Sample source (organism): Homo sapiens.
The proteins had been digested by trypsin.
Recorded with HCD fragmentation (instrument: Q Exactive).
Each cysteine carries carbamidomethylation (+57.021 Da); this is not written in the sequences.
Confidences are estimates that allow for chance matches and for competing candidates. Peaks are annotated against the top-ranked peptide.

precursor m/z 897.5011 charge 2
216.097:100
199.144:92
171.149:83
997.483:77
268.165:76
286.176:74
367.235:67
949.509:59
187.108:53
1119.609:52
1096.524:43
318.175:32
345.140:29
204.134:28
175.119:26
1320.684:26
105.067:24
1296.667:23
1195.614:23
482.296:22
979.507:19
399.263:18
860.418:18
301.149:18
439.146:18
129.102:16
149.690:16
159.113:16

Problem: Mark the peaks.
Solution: y1-H2O at 129.10 | a2 at 171.15 | y2-NH3 at 187.11 | b2 at 199.14 | y2 at 204.13 | b3-H2O at 268.17 | b3 at 286.18 | y3-NH3 at 301.15 | y3 at 318.18 | b4-H2O at 367.24 | y7 at 860.42 | y8 at 997.48 | y10 at 1195.61 | y11 at 1296.67

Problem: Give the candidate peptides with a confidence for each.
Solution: VVSVLTVVHQDWLNGK
Conf.: 99%